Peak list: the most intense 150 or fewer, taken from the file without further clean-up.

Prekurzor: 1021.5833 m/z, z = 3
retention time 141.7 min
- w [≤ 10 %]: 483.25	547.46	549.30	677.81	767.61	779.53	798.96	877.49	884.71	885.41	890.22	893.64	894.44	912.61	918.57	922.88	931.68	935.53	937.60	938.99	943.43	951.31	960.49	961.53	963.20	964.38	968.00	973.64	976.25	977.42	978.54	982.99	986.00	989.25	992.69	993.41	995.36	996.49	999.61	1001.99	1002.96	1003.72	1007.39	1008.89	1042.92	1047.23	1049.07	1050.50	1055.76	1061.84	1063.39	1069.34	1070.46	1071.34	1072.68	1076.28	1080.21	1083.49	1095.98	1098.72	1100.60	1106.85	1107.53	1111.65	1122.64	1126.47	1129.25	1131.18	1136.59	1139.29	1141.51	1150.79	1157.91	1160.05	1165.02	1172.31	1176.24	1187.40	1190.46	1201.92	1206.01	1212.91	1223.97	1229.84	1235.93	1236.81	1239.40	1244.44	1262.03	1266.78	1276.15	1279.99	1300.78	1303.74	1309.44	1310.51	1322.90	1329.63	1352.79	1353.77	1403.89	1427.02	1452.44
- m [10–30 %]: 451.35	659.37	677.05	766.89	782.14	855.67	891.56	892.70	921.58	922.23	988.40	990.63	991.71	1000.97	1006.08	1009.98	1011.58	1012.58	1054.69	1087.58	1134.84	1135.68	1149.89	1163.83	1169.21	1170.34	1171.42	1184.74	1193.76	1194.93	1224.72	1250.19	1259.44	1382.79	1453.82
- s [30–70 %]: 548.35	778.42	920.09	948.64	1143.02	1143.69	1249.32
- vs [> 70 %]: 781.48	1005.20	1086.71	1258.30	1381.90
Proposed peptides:
1. [+304.2071]-LK[+304.2071]DLNC[+57.0215]PFLEGLYITEPK[+304.2071] | secure
Calculated monoisotopic mass: 3061.7344 Da
Cleavages seen: 11 of 17
Taxon: Homo sapiens
Precursor neutral mass: 3061.728 Da
Fragment ions:
  451.35 y1
  548.35 y2
  549.30 y2 M+1
  659.37 y3-18
  677.05 b6^2
  778.42 y4
  779.53 y4 M+1
  855.67 b9^2
  891.56 y5
  892.70 y5 M+1
  920.09 b10^2
  948.64 b11^2
  1005.20 b12^2
  1054.69 y6
  1055.76 y6 M+1
  1086.71 b13^2
  1107.53 y16^2
  1143.02 b14^2
  1184.74 b15-18^2
  1193.76 b15^2
  1224.72 y8
  1249.32 b16-18^2
  1258.30 b16^2
  1352.79 b6

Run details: The sample comes from Homo sapiens. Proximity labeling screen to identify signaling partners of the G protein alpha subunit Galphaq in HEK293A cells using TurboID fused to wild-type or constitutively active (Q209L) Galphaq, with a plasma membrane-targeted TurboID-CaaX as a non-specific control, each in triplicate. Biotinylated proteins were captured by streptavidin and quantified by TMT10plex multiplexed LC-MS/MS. Sample details: strain: HEK293A; material: cells; extract: streptavidin pulldown of biotinylated proteins; multiplexed conditions: Galphaq(Q209L)-TurboID, Galphaq(wild type)-TurboID, TurboID-CaaX control. enzyme=trypsin. Run on Orbitrap Fusion, fragmented with CID. MS2 resolution: low (0.5 m/z tolerance).